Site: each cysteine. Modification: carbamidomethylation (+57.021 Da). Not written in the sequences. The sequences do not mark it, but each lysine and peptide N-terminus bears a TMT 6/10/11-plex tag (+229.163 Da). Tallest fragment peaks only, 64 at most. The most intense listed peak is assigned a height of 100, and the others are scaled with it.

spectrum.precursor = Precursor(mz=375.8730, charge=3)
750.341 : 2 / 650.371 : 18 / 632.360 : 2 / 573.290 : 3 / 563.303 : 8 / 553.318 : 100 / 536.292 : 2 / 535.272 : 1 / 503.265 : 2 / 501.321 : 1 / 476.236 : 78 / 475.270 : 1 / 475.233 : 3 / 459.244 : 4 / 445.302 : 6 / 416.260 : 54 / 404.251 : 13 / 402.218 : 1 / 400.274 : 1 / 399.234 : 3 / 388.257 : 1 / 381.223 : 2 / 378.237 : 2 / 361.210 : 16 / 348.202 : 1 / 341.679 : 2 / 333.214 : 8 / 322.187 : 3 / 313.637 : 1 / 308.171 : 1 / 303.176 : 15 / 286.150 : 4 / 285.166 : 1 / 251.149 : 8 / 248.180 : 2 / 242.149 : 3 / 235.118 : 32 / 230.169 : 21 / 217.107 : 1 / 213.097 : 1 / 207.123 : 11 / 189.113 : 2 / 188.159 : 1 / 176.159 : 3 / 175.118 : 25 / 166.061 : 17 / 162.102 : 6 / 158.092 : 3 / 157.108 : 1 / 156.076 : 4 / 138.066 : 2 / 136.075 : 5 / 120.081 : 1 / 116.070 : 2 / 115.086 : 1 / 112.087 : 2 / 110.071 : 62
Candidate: MDPHLQR, probability 0.99
Modified residues: only the fixed ones | Theoretical neutral mass: 1124.5964 Da | Mass error: +0.7 ppm | Intensity explained: 83% | Bonds covered: 6 of 6 | Precursor neutral mass: 1124.597 Da | Order not shown by the fragments: none
Assigned peaks: 175.118 y1+, 303.176 y2+, 416.260 y3+, 553.318 y4+, 650.371 y5+, 361.210 b1+, 476.236 b2+, 573.290 b3+, 157.108 y1-H2O+, 158.092 y1-NH3+, 285.166 y2-H2O+, 286.150 y2-NH3+, 399.234 y3-NH3+, 536.292 y4-NH3+, 333.214 a1+, 563.303 precursor++, 207.123 int PH-CO, 235.118 int PH, 242.149 int LQ, 251.149 int HL, 348.202 int PHL, 110.071 immonium H, 112.087 immonium R-NH3, 230.169 intact tag

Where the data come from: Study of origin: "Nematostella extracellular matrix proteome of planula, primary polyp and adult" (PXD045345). Species of origin: Nematostella vectensis. Sample conditions: material: decellularized mesoglea (extracellular matrix). enzyme=trypsin. Instrument | Q Exactive.